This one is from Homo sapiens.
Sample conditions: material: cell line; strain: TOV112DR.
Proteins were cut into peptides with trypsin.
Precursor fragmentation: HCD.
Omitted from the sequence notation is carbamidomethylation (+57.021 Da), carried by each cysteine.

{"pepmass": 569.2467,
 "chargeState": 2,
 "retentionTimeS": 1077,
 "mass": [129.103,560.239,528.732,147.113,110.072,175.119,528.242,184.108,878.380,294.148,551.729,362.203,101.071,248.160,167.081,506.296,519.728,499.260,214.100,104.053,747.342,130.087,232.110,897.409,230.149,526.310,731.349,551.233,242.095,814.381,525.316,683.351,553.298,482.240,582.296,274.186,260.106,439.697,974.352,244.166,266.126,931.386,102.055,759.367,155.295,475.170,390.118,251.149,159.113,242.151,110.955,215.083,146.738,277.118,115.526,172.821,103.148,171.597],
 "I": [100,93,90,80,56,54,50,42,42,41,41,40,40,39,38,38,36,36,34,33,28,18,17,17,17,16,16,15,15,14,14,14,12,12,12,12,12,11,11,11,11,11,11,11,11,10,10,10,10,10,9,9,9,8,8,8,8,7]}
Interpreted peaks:
147.113	y1
248.160	y2
362.203	y3
499.260	y4
731.349	y6
878.380	y7
439.697	y7++
260.106	b2
129.103	y1-H2O
130.087	y1-NH3
230.149	y2-H2O
814.381	y7-CH4SO
242.095	b2-H2O
390.118	b3-NH3
974.352	b8-NH3
101.071	a1
232.110	a2
560.239	precursor-H2O++
104.053	imm(M)
110.072	imm(H)
Putative peptide: QMM(+15.99)TMHNTK
Conf.: 60%
Alternatives: QMMTM(+15.99)HNTK (40%)
Protein match: ATP synthase F(0) complex subunit a (MT-ATP6, P00846); Location: 56-64; Organism: Homo sapiens